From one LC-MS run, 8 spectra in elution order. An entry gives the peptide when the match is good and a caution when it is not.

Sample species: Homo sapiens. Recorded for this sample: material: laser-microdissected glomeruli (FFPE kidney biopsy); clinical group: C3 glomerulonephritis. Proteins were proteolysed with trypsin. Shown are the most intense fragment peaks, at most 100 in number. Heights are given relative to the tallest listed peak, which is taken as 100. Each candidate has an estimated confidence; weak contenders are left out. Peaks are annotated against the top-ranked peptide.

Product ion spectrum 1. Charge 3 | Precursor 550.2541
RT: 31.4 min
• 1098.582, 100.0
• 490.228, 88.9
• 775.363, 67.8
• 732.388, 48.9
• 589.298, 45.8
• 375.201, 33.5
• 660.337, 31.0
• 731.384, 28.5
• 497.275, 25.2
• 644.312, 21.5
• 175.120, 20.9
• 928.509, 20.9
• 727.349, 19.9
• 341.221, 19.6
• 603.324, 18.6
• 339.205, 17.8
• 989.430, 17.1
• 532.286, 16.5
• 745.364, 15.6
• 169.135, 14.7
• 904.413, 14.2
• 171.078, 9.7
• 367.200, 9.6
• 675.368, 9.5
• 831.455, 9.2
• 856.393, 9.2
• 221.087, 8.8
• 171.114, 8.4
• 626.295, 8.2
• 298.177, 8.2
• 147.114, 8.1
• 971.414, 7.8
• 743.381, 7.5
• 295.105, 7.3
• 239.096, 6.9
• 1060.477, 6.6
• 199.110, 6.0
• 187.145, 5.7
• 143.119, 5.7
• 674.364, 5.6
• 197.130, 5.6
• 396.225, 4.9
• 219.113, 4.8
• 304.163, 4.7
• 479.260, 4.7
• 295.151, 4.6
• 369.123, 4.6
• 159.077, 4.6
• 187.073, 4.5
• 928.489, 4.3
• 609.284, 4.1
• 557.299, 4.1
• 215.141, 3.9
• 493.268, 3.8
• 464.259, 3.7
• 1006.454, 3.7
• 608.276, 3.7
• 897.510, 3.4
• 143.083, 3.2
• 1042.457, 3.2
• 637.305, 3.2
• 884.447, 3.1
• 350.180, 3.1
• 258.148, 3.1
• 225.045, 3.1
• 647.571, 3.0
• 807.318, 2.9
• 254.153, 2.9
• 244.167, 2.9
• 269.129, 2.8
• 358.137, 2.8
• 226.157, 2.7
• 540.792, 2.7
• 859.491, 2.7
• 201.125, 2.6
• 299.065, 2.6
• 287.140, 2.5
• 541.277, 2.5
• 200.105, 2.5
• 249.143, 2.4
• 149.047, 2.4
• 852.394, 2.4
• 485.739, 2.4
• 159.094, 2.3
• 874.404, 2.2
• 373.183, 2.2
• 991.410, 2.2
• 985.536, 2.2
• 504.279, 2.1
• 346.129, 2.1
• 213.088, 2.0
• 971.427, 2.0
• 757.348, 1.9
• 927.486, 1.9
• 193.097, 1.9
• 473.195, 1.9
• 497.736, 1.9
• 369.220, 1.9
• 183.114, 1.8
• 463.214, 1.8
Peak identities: internal DA-CO = 159.077; internal PV-CO = 169.135; a2 = 171.114; y1 = 175.120; internal DA = 187.073; internal PV = 197.130; b2 = 199.110; internal AQ = 200.105; y2-NH3 = 287.140; y5++ = 295.151; b3 = 298.177; y2 = 304.163; a4 = 341.221; internal TED = 346.129; b4 = 369.220; y3 = 375.201; internal PVAQ = 396.225; b5-H2O = 479.260; y4 = 490.228; b5 = 497.275; y5 = 589.298; b6-H2O = 626.295; b6 = 644.312; y6 = 660.337; b7-H2O = 727.349; b7 = 745.364; y7-H2O = 757.348; y7 = 775.363; b8-H2O = 856.393; b8 = 874.404; y8 = 904.413; b9-H2O = 971.414; b9 = 989.430; b10-H2O = 1042.457; b10 = 1060.477
Peptide call: TPVAQM[+15.9949]TEDAVDAER
Reliability: 0.99

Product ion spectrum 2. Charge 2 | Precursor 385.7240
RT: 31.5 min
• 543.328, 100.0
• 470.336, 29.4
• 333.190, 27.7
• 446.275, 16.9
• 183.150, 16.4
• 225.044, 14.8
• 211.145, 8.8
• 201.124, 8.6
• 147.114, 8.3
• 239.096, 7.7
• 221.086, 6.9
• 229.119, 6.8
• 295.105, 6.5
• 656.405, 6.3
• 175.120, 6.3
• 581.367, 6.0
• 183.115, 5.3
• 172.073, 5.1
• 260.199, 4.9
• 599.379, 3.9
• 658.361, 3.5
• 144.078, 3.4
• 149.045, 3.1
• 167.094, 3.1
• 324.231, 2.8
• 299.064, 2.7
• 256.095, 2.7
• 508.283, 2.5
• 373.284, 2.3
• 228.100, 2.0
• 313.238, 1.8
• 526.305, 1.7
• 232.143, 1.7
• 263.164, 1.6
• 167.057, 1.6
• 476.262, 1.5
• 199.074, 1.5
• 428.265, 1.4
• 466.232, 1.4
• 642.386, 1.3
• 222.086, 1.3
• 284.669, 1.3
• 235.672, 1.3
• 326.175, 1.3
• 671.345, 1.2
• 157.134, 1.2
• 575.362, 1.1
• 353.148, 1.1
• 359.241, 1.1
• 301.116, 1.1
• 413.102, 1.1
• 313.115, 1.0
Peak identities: a2 = 144.078; y1 = 147.114; b2 = 172.073; y4++ = 235.672; y2 = 260.199; b3 = 301.116; internal PLL = 324.231; y3 = 373.284; y4 = 470.336; y5-H2O = 581.367; y5 = 599.379; y6 = 656.405
Peptide call: [+57.0215]-GGEPLLK
Reliability: 0.90

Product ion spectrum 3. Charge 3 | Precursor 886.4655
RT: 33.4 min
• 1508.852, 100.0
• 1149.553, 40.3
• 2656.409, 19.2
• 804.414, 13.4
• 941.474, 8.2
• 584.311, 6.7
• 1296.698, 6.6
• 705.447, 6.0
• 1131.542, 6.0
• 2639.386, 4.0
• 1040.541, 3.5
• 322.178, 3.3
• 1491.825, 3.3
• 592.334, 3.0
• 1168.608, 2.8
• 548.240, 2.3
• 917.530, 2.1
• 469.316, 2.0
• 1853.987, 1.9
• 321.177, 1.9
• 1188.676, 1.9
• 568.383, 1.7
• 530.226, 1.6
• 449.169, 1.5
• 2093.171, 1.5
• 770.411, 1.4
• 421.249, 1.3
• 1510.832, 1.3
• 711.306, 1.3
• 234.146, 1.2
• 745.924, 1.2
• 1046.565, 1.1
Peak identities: none made
Peptide call: unknown

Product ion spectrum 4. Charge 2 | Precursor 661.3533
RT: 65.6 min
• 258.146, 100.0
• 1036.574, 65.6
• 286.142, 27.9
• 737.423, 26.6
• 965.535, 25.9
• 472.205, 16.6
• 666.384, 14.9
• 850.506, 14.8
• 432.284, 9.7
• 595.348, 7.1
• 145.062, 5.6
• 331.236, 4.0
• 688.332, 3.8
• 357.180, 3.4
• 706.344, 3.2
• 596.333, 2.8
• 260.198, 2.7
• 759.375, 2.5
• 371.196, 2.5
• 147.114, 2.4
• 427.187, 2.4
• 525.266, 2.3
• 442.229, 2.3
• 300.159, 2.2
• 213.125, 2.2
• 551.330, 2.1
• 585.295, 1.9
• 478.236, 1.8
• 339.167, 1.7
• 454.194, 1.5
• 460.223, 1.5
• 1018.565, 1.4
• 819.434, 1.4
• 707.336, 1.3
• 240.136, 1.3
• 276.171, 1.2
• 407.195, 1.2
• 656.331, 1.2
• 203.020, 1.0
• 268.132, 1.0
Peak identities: a1 = 145.062; y1 = 147.114; a2 = 258.146; y2 = 260.198; b2-H2O = 268.132; b2 = 286.142; internal LAD = 300.159; y3 = 331.236; b3-H2O = 339.167; b3 = 357.180; internal ADLA = 371.196; internal AAYT = 407.195; y4 = 432.284; b4-H2O = 454.194; b4 = 472.205; b5 = 585.295; y5 = 595.348; b6 = 656.331; y6 = 666.384; y7 = 737.423; y8 = 850.506; y9 = 965.535; y10-H2O = 1018.565; y10 = 1036.574
Peptide call: [+57.0215]-DLADLAAYTALK
Reliability: 0.45
Not ruled out: D[+57.0215]LADLAAYTALK - 0.10
Positional isomers that this scan does not fully resolve.

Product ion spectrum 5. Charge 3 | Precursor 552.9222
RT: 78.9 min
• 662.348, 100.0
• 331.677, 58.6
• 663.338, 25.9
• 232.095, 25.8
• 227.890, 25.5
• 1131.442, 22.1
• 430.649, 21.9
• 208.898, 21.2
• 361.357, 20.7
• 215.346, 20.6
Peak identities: none made
Peptide call: no peptide assigned

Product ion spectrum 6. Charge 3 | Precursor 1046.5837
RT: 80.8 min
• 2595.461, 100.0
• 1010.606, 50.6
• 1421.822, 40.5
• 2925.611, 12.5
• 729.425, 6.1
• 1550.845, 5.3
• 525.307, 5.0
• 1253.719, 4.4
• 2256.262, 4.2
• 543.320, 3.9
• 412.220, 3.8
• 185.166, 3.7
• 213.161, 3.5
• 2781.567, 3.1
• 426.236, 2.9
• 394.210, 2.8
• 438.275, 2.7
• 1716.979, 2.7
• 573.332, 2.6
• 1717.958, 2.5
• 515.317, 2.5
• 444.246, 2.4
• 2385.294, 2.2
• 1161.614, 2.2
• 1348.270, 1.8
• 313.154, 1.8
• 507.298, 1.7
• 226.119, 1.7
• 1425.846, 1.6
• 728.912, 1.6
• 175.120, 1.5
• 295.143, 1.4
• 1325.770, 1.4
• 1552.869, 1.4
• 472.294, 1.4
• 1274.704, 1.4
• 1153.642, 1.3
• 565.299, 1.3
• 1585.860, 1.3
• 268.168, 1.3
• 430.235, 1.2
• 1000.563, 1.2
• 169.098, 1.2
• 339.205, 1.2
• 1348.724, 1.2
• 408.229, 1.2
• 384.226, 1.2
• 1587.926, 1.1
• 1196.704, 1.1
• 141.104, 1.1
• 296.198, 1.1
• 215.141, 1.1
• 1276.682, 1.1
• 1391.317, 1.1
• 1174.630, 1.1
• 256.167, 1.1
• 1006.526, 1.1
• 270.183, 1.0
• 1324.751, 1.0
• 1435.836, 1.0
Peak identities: internal PA-CO = 141.104; internal PA = 169.098; y1 = 175.120; a2 = 185.166; b2 = 213.161; internal TI = 215.141; internal PAG = 226.119; internal VPA = 268.168; b3 = 270.183; internal PAGS = 313.154; b4-H2O = 339.205; internal PAGSV = 412.220; b5-H2O = 426.236; internal PALGV = 438.275; b5 = 444.246; y4 = 472.294; b6-H2O = 525.307; b6 = 543.320; y5 = 573.332; y7 = 729.425; y10 = 1010.606; b12 = 1161.614; y12 = 1196.704; y13 = 1253.719; b13 = 1274.704; y14 = 1324.751; y15 = 1421.822; y16 = 1550.845; b16 = 1587.926; b17 = 1716.979; y24 = 2385.294; y26 = 2595.461; y28 = 2781.567; y30 = 2925.611
Peptide call: VLGSSVPLEASVLVTIEPAGSVPALGVTPTVR + a sodium ion in place of a proton (+21.982 Da) (site open)
Reliability: 0.90

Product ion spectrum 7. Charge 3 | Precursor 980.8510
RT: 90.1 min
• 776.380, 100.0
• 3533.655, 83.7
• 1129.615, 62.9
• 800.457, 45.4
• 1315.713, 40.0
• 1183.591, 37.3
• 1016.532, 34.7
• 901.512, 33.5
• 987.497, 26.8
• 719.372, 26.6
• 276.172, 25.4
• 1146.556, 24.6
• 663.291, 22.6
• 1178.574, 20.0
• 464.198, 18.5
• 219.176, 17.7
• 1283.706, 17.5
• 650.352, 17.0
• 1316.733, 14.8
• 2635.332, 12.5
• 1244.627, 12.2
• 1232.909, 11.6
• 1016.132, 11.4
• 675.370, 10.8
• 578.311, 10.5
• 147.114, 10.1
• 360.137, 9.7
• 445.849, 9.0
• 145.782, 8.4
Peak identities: y1 = 147.114; a2 = 276.172; internal C[+57.0215]AQ = 360.137; b3 = 464.198; internal PNPVLE = 650.352; b5 = 663.291; b6 = 776.380; y8 = 800.457; y9 = 901.512; y10 = 1016.532; y11 = 1129.615; b10 = 1183.591; y13 = 1315.713
Peptide call: [+57.0215]-FVC[+57.0215]AQLPNPVLESISVIDTPGILSGEK
Reliability: 0.40

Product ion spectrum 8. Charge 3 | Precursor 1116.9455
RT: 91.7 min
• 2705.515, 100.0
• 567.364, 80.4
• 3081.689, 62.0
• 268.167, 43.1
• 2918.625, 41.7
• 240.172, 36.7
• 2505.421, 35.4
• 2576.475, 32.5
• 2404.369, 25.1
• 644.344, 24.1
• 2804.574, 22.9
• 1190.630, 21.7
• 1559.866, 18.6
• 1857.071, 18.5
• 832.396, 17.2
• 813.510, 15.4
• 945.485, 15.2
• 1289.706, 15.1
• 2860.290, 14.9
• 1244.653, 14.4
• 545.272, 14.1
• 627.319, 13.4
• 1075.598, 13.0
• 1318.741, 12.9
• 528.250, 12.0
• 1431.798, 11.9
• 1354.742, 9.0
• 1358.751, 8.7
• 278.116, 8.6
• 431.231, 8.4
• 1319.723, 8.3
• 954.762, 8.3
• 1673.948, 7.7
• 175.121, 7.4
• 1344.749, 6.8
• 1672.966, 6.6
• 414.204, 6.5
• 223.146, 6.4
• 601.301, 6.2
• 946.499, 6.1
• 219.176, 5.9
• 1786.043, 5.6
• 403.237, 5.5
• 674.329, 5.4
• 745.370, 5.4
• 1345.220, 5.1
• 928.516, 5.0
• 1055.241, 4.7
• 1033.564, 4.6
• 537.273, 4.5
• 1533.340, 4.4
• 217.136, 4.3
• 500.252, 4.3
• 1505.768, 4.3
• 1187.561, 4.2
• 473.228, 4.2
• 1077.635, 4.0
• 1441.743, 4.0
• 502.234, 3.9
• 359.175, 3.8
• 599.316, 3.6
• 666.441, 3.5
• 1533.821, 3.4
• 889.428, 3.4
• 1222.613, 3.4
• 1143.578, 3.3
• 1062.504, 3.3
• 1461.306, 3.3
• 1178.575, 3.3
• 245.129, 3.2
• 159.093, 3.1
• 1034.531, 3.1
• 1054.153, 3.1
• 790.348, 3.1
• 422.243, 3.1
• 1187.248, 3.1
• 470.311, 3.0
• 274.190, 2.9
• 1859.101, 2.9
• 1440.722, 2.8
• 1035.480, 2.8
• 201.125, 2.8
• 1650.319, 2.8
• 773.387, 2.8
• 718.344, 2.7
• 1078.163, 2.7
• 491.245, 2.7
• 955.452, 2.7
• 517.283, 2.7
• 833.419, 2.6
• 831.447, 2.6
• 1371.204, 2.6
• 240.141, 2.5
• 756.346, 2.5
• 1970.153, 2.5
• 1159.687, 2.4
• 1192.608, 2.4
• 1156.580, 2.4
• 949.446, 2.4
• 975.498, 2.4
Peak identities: y1 = 175.121; a2 = 240.172; b2 = 268.167; y2 = 274.190; internal YN = 278.116; a3 = 403.237; b3-NH3 = 414.204; b3 = 431.231; y4 = 470.311; a4 = 517.283; b4-NH3 = 528.250; b4 = 545.272; y5 = 567.364; b5-NH3 = 627.319; b5 = 644.344; y6 = 666.441; b6 = 773.387; y7 = 813.510; y8 = 928.516; b8 = 945.485; y9 = 1075.598; y19++ = 1077.635; y10 = 1190.630; y11 = 1318.741; y24-NH3++ = 1344.749; y12 = 1431.798; y13 = 1559.866; y14 = 1672.966; y15 = 1786.043; y16 = 1857.071; y17 = 1970.153; y21 = 2404.369; y22 = 2505.421; y23 = 2576.475; y24 = 2705.515; y25 = 2804.574; y26 = 2918.625; y27 = 3081.689
Peptide call: [+26.0157]-QLYNVEATSYALLALLQLKDFDFVPPVVR
Reliability: 0.85